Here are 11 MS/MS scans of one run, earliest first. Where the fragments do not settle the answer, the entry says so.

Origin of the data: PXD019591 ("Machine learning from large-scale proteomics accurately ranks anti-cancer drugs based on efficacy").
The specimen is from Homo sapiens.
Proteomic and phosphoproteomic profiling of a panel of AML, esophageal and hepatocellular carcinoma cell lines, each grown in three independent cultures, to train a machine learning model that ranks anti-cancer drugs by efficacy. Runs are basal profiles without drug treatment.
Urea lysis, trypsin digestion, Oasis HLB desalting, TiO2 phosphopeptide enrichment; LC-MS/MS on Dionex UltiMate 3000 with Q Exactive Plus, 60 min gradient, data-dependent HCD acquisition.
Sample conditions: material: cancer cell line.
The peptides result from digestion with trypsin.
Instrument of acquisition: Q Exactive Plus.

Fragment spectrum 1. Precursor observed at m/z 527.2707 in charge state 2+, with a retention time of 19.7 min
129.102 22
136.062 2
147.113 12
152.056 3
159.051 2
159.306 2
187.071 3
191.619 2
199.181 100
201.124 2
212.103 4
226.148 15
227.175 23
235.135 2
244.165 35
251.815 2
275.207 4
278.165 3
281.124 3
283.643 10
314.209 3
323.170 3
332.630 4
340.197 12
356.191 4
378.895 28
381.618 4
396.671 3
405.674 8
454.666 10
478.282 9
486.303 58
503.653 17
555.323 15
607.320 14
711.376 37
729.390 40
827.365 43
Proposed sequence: IISSS(+79.97)PNKK - secure, 99%
Precursor mass error: +0.1 ppm
Neutral mass: 1052.527 Da
Residues the ladder does not order: S4-S5, P6-N7
Matched peaks: y1-H2O at 129.10 | y1 at 147.11 | a2 at 199.18 | internal-IS at 201.12 | internal-PN at 212.10 | b2 at 227.18 | y2 at 275.21 | y5-H3PO4^2+ at 278.17 | b3 at 314.21 | internal-PNK at 340.20 | y7-NH3^2+ at 405.67 | parent-H3PO4^2+ at 478.28 | y4 at 486.30 | y5-H3PO4 at 555.32 | y7-H3PO4 at 729.39 | y7 at 827.37

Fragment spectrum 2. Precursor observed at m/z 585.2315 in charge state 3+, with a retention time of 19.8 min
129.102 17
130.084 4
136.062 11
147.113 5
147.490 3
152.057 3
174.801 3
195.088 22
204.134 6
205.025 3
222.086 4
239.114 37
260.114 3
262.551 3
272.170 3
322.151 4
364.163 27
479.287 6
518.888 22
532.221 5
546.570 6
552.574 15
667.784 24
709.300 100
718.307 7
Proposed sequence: THT(+79.97)GERPNAC(+57.02)ADC(+57.02)GK - probable, 90%
Precursor mass error: +1.0 ppm
Neutral mass: 1752.673 Da
Residues the ladder does not order: T1-H2, G4-D12
Matched peaks: y1-H2O at 129.10 | y1-NH3 at 130.08 | y1 at 147.11 | y2 at 204.13 | b2 at 239.11 | b3-H3PO4 at 322.15 | y3 at 364.16 | y5-H2O at 532.22 | parent-H3PO4^3+ at 552.57 | y12^2+ at 667.78 | y13-H3PO4^2+ at 709.30

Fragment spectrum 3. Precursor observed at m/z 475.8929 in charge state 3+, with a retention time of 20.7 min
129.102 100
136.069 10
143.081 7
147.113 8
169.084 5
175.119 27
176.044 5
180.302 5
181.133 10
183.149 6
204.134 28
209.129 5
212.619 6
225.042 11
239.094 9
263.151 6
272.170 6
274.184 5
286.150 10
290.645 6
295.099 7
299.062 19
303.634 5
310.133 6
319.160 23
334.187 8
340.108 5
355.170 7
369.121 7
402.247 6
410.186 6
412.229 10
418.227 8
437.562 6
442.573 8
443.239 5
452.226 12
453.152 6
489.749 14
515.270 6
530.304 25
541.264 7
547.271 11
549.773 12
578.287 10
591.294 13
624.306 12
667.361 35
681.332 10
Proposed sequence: KTS(+79.97)YAQHQQVR - favoured, 70%; else KTSY(+79.97)AQHQQVR - outside chance, 25%; else KT(+79.97)SYAQHQQVR - outside chance, 5%
Positional isomers that this scan does not fully resolve.
Neutral mass: 1424.657 Da
Matched peaks (first sequence): y1 at 175.12 | y2 at 274.18 | y5^2+ at 334.19 | y3 at 402.25 | parent-H3PO4^3+ at 443.24 | y8^2+ at 515.27 | y4 at 530.30 | y9-H3PO4^2+ at 549.77 | y5 at 667.36

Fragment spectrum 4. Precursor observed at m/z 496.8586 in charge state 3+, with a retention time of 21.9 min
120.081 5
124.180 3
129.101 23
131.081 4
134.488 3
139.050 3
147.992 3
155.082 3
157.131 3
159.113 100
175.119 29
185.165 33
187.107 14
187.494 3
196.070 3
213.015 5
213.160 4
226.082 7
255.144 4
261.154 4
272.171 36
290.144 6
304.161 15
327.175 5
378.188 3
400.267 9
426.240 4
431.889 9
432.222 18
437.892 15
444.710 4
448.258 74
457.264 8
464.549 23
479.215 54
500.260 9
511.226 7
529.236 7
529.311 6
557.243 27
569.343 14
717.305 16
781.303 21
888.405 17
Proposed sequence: SVSC(+57.02)S(+79.97)DEDEKPR - favoured, 65%; else SVS(+79.97)C(+57.02)SDEDEKPR - outside chance, 30%
Positional isomers that this scan does not fully resolve.
Neutral mass: 1487.554 Da
Matched peaks (first sequence): a2 at 159.11 | y1 at 175.12 | b2 at 187.11 | y2-NH3 at 255.14 | y2 at 272.17 | y6-H2O^2+ at 378.19 | y3 at 400.27 | y7^2+ at 444.71 | y8-H3PO4^2+ at 479.22 | y4 at 529.31 | y7 at 888.41

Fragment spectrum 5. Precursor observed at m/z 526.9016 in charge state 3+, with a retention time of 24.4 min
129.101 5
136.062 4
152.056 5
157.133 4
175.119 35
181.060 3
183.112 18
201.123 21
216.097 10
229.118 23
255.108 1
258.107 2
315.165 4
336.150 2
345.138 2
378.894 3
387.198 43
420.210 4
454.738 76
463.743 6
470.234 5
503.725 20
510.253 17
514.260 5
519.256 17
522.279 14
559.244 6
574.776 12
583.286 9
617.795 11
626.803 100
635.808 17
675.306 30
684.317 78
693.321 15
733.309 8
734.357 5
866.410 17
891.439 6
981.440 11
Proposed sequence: LDSQEPGRQT(+79.97)PDR - secure, 99%
Precursor mass error: -0.3 ppm
Neutral mass: 1577.683 Da
Residues the ladder does not order: S3-E5, P6-T10, P11-D12
Matched peaks: y1 at 175.12 | a2 at 201.12 | internal-SQ at 216.10 | b2 at 229.12 | internal-QE at 258.11 | internal-SQE at 345.14 | y3 at 387.20 | y8-H3PO4^2+ at 454.74 | y4-H3PO4 at 470.23 | y8^2+ at 503.73 | y9-H3PO4^2+ at 519.26 | y9-H2O^2+ at 559.24 | y10-H3PO4^2+ at 583.29 | y11-H3PO4^2+ at 626.80 | y12-H3PO4^2+ at 684.32 | y12^2+ at 733.31

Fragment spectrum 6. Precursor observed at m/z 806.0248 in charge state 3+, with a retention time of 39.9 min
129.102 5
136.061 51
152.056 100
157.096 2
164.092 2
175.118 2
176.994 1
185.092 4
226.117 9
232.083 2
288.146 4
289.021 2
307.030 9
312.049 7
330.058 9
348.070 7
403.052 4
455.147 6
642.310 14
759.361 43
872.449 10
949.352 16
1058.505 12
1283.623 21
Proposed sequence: MRS(+79.97)PPGENPSPQGELPSPESSR - probable, 90%
Precursor mass error: -0.0 ppm
Neutral mass: 2415.053 Da
Residues the ladder does not order: M1-R2, P4-N8, P9-S10, P11-Q12, G13-E14, P16-S21
Matched peaks: y1 at 175.12 | b2 at 288.15 | b3 at 455.15 | y12^2+ at 642.31 | y7 at 759.36 | y8 at 872.45 | b8 at 949.35 | y10 at 1058.51 | y12 at 1283.62

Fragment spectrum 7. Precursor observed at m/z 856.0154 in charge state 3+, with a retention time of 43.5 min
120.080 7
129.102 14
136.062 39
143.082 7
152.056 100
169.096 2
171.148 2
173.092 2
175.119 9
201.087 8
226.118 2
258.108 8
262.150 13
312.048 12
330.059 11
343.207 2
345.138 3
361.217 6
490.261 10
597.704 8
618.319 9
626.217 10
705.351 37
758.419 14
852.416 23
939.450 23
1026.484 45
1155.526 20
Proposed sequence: AADSQNS(+79.97)GEGNTGAAESSFSQEVSR - uncertain, 60%; else AADSQNSGEGNT(+79.97)GAAESSFSQEVSR - outside chance, 35%; else AADS(+79.97)QNSGEGNTGAAESSFSQEVSR - outside chance, 5%
Positional isomers that this scan does not fully resolve.
Neutral mass: 2565.024 Da
Matched peaks (first sequence): Imm-F at 120.08 | b2 at 143.08 | internal-AE-CO at 173.09 | y1 at 175.12 | internal-AE at 201.09 | b3 at 258.11 | y2 at 262.15 | y3-H2O at 343.21 | b4 at 345.14 | y3 at 361.22 | y4 at 490.26 | y5 at 618.32 | y6 at 705.35 | y7 at 852.42 | y8 at 939.45 | y9 at 1026.48 | y10 at 1155.53

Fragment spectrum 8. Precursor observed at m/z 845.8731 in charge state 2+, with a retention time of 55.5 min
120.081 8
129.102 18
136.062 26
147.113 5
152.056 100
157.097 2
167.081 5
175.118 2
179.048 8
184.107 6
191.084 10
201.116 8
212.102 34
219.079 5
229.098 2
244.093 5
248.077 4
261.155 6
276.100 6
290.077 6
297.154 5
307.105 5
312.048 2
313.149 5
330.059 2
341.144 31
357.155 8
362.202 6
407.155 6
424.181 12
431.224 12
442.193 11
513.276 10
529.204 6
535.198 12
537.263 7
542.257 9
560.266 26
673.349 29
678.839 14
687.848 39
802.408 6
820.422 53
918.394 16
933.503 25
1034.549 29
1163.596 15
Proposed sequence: MSPNETLFLES(+79.97)TNK - probable, 95%
Precursor mass error: -0.3 ppm
Neutral mass: 1689.732 Da
Residues the ladder does not order: M1-S2, P3-L7, F8-E10
Matched peaks: Imm-F at 120.08 | y1-H2O at 129.10 | y1 at 147.11 | internal-PN-CO at 184.11 | a2 at 191.08 | internal-PN at 212.10 | b2 at 219.08 | internal-NE at 244.09 | y2 at 261.16 | internal-PNE at 341.14 | y3 at 362.20 | y4-H3PO4 at 431.22 | internal-PNET at 442.19 | y4 at 529.20 | y5-H3PO4 at 560.27 | y6-H3PO4 at 673.35 | y12-H3PO4^2+ at 687.85 | y7-H3PO4 at 820.42 | y7 at 918.39 | y8-H3PO4 at 933.50 | y9-H3PO4 at 1034.55 | y10-H3PO4 at 1163.60

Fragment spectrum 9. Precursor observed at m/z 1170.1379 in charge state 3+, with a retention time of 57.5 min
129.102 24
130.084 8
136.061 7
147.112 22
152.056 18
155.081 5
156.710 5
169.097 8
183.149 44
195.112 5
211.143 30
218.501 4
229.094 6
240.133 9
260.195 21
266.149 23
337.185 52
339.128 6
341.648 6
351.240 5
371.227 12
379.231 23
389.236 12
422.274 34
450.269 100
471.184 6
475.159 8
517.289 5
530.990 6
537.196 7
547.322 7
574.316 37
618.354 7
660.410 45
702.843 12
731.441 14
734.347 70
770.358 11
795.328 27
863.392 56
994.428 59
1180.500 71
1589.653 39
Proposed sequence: LPPAAPIADSENNNSTMAS(+79.97)AS(+79.97)EGEMEC(+57.02)GQELK - uncertain, 45%; else LPPAAPIADSENNNS(+79.97)TMAS(+79.97)ASEGEMEC(+57.02)GQELK - outside chance, 10%; else LPPAAPIADSENNNST(+79.97)MAS(+79.97)ASEGEMEC(+57.02)GQELK - outside chance, 10%; else LPPAAPIADS(+79.97)ENNNSTMAS(+79.97)ASEGEMEC(+57.02)GQELK - outside chance, 5%
Positional isomers that this scan does not fully resolve.
Neutral mass: 3507.392 Da
Matched peaks (first sequence): y1-H2O at 129.10 | y1-NH3 at 130.08 | y1 at 147.11 | internal-PA at 169.10 | a2 at 183.15 | internal-PP at 195.11 | b2 at 211.14 | internal-NN at 229.09 | internal-PAA at 240.13 | y2 at 260.20 | internal-PPA at 266.15 | internal-PPAA at 337.19 | a4 at 351.24 | y3-H2O at 371.23 | b4 at 379.23 | y3 at 389.24 | a5 at 422.27 | b5 at 450.27 | internal-EC(+57.02)GQ at 475.16 | y4 at 517.29 | b6 at 547.32 | y5 at 574.32 | b7 at 660.41 | b8 at 731.44 | y6 at 734.35 | y7 at 863.39 | y8 at 994.43 | y10 at 1180.50

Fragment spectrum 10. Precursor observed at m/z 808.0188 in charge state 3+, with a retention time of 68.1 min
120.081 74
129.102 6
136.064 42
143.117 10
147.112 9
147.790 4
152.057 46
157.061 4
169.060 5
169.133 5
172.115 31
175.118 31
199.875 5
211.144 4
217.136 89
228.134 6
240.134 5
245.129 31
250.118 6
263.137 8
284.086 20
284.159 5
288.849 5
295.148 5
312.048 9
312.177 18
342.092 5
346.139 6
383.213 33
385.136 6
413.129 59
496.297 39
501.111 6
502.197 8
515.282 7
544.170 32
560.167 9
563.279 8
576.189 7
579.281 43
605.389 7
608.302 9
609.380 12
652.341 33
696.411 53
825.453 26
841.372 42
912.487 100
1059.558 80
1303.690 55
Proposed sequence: MLNSS(+79.97)FEDDPFFSESILAHR - uncertain, 50%; else MLNS(+79.97)SFEDDPFFSESILAHR - uncertain, 45%
Positional isomers that this scan does not fully resolve.
Neutral mass: 2421.035 Da
Matched peaks (first sequence): Imm-F at 120.08 | y1 at 175.12 | a2 at 217.14 | internal-LN at 228.13 | b2 at 245.13 | y2-NH3 at 295.15 | y2 at 312.18 | y3 at 383.21 | y4 at 496.30 | y5 at 609.38 | y11^2+ at 652.34 | y6 at 696.41 | y7 at 825.45 | y8 at 912.49 | y9 at 1059.56

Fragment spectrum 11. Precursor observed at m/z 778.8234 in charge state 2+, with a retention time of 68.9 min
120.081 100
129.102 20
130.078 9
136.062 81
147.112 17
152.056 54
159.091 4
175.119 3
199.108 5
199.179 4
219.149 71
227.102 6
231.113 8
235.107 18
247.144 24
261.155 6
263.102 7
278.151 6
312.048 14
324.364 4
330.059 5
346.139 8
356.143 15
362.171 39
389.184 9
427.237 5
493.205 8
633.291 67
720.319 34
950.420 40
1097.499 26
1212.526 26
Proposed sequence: VFDFT(+79.97)FSPEEMK - favoured, 80%; else VFDFTFS(+79.97)PEEMK - outside chance, 20%
Positional isomers that this scan does not fully resolve.
Neutral mass: 1555.632 Da
Matched peaks (first sequence): Imm-F at 120.08 | y1-H2O at 129.10 | y1 at 147.11 | internal-PE-CO at 199.11 | a2 at 219.15 | internal-PE at 227.10 | internal-FS at 235.11 | b2 at 247.14 | internal-FD at 263.10 | y2 at 278.15 | internal-PEE at 356.14 | b3 at 362.17 | y3-H2O at 389.18 | y5 at 633.29 | y6 at 720.32 | y8-H3PO4 at 950.42 | y9-H3PO4 at 1097.50 | y10-H3PO4 at 1212.53